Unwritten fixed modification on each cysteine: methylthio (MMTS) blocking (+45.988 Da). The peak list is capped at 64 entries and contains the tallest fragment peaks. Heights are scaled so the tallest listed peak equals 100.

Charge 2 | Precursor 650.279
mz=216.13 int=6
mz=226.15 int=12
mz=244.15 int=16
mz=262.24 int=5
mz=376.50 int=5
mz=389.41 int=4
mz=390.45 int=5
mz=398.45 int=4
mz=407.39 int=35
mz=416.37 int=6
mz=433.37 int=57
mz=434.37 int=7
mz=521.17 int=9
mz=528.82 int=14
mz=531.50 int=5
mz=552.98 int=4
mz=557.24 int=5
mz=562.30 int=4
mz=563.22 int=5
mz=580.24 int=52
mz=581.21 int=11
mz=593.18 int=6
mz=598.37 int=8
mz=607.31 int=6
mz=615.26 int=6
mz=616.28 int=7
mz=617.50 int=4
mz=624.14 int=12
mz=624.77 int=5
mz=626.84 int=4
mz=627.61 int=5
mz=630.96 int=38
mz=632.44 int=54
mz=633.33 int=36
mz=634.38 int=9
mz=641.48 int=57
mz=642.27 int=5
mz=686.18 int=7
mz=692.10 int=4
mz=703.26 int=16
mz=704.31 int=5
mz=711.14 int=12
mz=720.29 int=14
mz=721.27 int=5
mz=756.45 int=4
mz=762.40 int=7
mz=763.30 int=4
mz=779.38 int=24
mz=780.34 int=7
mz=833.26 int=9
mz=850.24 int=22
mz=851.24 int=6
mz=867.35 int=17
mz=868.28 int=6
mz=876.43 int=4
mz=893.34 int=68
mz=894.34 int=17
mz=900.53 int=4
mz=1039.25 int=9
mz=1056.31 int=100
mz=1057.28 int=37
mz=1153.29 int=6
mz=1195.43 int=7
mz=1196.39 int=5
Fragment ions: 216.13 -> a2, 226.15 -> b2-H2O, 244.15 -> b2 or y2-H2O, 262.24 -> y2, 433.37 -> y4, 434.37 -> y4 iso1, 521.17 -> b4, 528.82 -> y9^2, 562.30 -> y5-H2O, 563.22 -> y5-NH3, 580.24 -> y5, 581.21 -> y5 iso1, 641.48 -> precursor-H2O^2, 703.26 -> b6-NH3, 704.31 -> b6-NH3 iso1, 720.29 -> b6, 721.27 -> b6 iso1, 762.40 -> y7-NH3, 763.30 -> y7-NH3 iso1, 779.38 -> y7, 780.34 -> y7 iso1, 850.24 -> b7-NH3, 851.24 -> b7-NH3 iso1, 867.35 -> b7, 868.28 -> b7 iso1, 876.43 -> y8-NH3, 893.34 -> y8, 894.34 -> y8 iso1, 1056.31 -> y9, 1057.28 -> y9 iso1
Sequence: NEYNQAFGNDK
Match confidence: 0.90
Chemical formula: C55H78N16O21; Theoretical neutral mass: 1298.5527 Da; Share of listed intensity explained: 64%; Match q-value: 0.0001; Observed mass: 1298.543 Da; Stretches of unproven order: N1-E2, Q5-A6, G8-N9, D10-K11

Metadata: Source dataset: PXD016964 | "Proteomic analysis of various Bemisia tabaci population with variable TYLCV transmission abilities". The sample is from Bemisia tabaci. Recorded for this sample: material: whole adult insects; medium: cotton seedlings. Proteolytic enzyme: trypsin. Spectrometer: LTQ Orbitrap Velos. The fragment scans are low resolution (about ±0.5 m/z).